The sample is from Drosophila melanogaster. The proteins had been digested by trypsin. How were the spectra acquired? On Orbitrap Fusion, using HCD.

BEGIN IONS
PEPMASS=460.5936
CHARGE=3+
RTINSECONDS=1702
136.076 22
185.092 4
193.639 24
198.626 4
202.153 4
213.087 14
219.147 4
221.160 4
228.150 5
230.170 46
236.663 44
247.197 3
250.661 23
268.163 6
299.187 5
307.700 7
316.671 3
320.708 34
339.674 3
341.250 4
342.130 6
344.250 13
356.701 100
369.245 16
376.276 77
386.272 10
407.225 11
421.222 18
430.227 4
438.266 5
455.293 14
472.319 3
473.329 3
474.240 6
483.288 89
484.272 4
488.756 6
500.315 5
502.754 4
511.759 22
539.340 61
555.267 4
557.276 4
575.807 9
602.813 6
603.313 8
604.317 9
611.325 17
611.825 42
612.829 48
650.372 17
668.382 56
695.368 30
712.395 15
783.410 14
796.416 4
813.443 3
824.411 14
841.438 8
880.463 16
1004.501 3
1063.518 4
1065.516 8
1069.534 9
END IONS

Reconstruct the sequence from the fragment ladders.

In neutral form, the 3+ precursor at m/z 460.5936 has a mass of 1378.759 Da.

From a start of water plus a proton (19.018), the y ions read from the C-terminal end:
y1 376.276: +357.258 = K(+229.16)
y2 539.340: +163.064 = Y
y3 668.382: +129.042 = E
y4 783.410: +115.028 = D
y5 880.463: +97.053 = P
Last y -> MH+ (whole peptide): 499.30 = a gap, perhaps N + R, after taking off the terminal +229.16

Here is the b series, read from the N-terminus and starting from a proton (1.007):
b1 386.272: +385.265 = R with the terminal +229.16
b2 500.315: +114.043 = N
b4 712.395: +212.080 = a gap, perhaps D + P
b5 841.438: +129.043 = E
b6 1004.501: +163.063 = Y
From: last b ion; to: whole peptide (MH+ - H2O); difference: 357.25 = K(+229.16)

The match is the peptide (tmt)-RNPDEYK(tmt). Its calculated mass is 1378.761 Da.

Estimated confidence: 0.99
Interpreted peaks: y1 at 376.276; y2 at 539.340; y3 at 668.382; y4 at 783.410; y5 at 880.463; b1 at 386.272; b1 2+ at 193.639; b2 at 500.315; b2 2+ at 250.661; b3 2+ at 299.187; b4 at 712.395; b4 2+ at 356.701; b5 at 841.438; b5 2+ at 421.222; b6 at 1004.501; b6 2+ at 502.754; y3-H2O at 650.372; b2-NH3 at 483.288; b4-NH3 at 695.368; b5-NH3 at 824.411; a2 at 472.319; a5 at 813.443; internal PD-CO at 185.092; internal PD at 213.087; internal PDE at 342.130; Imm-Y at 136.076; whole tag at 230.170